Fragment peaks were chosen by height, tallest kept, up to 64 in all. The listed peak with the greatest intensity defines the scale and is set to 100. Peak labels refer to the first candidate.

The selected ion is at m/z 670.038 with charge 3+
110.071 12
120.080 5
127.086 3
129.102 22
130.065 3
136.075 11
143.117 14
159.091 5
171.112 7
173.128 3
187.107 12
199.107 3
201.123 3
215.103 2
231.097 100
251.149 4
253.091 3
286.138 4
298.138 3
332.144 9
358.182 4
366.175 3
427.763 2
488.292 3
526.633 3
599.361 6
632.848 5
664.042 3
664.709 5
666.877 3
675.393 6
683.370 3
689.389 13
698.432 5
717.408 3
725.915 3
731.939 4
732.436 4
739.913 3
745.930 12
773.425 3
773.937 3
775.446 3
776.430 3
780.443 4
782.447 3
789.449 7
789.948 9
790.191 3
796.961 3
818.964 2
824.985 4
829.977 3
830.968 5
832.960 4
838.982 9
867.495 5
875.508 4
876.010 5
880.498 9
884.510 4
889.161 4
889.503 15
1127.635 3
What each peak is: 231.10 y2 +PD, 332.14 y3 +T, 358.18 b3 +SNR, 599.36 b5 +IK, 698.43 b6 +V, 884.51 b7 +W, 1127.64 b9 +KD, 632.85 b10²⁺ +H, 689.39 b11²⁺ +L, 745.93 b12²⁺ +I, 789.45 b13²⁺ +S, 838.98 b14²⁺ +V, 889.50 b15²⁺ +T, 780.44 b13-H2O²⁺, 829.98 b14-H2O²⁺, 880.50 b15-H2O²⁺, 171.11 int. TP-CO, 173.13 int. IS-CO, 187.11 int. SV, 199.11 int. TP, 201.12 int. IS, 251.15 int. HL, 253.09 int. DH, 366.18 int. DHL, 110.07 immonium H, 159.09 immonium W, 789.95 b13²⁺ iso1
Likeliest peptide: SNRIKVWKDHLISVTPD - 99%
Elemental formula: C90H146N26O26
Monoisotopic mass: 2007.0902 Da
Share of listed intensity explained: 62%
Bond coverage: 11 of 16
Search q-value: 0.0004
Residues the ladder does not order: S1-R3, I4-K5, K8-D9, P16-D17

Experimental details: Species of origin: Homo sapiens. HLA class I (W6/32) and class II (Tü39, L243) peptide complexes immunoaffinity purified from tissue; peptides analysed by reversed-phase nanoLC-MS/MS on LTQ Orbitrap, five technical replicates per sample; Proteome Discoverer search, unspecific cleavage, 5% FDR. Experimental condition: material: tumor tissue; clinical group: clear cell renal cell carcinoma; extract: HLA class II peptides (Tü39 and L243 immunoprecipitation). No protease digestion was performed before the peptides were measured. MS instrument: LTQ Orbitrap | fragmentation: HCD.